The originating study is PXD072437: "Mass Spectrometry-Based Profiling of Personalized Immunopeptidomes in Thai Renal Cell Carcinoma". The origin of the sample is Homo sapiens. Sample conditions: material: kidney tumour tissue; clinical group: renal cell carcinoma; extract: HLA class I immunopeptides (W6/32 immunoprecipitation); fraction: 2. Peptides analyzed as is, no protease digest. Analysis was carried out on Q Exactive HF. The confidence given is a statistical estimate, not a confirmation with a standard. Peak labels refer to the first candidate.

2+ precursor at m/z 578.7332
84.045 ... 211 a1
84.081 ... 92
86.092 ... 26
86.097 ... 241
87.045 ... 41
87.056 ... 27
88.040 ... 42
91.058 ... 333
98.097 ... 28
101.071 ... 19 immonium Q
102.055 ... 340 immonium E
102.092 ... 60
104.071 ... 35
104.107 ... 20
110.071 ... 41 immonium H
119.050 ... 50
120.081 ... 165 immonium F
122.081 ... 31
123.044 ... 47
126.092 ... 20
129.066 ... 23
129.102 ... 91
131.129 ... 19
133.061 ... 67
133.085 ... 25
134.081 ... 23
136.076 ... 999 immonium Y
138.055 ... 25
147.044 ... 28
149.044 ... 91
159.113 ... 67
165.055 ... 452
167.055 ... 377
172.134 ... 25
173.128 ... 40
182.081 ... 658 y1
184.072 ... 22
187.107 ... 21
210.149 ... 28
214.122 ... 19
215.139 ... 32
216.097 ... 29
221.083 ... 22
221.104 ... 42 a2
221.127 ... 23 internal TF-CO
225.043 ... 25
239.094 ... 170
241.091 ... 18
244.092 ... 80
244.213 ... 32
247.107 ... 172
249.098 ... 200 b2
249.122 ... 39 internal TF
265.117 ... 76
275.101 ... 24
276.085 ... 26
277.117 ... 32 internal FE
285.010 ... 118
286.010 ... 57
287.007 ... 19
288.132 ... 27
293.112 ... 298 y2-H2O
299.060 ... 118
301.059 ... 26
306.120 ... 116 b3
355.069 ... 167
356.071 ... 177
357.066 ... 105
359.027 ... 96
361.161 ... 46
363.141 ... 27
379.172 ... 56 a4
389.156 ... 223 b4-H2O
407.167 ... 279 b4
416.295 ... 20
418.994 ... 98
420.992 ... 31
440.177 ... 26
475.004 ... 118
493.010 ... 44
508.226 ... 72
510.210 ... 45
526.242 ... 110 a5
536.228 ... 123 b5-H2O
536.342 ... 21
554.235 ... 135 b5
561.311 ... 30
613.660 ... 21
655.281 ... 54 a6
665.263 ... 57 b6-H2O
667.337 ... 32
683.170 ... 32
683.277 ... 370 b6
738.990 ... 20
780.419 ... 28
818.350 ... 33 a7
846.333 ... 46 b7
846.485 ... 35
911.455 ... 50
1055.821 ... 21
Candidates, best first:
1. (pyro)-QHGTFEYEY | very high, 99%
PTMs: cyclisation to pyroglutamate on the N-terminus
Formula: C54H65N11O18
Calculated mass: 1155.4509 Da
Mass error: +0.8 ppm
Bonds covered: 7 of 8
Order taken from the database: Q1-H2